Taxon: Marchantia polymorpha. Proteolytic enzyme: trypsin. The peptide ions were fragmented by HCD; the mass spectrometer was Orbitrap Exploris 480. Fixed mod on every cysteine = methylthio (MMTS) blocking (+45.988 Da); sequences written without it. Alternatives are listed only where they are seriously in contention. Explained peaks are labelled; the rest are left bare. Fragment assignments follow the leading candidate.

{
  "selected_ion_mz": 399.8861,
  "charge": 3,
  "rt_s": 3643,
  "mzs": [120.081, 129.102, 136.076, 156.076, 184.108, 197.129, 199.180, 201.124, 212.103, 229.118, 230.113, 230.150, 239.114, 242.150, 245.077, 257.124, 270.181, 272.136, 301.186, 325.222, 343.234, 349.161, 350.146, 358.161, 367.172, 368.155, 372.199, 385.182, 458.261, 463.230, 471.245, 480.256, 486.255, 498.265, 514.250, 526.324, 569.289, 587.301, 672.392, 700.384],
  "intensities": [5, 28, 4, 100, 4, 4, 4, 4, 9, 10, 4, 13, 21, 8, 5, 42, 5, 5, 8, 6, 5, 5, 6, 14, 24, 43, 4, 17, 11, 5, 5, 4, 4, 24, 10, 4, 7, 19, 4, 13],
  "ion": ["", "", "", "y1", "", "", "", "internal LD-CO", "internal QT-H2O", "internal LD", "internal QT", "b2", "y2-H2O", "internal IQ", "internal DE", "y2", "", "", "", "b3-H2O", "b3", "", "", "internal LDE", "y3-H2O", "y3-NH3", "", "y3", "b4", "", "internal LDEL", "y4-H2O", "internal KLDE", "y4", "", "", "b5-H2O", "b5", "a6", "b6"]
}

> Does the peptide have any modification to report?
No, there is none to report.

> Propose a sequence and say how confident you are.
TKLDELIQTH [0.99]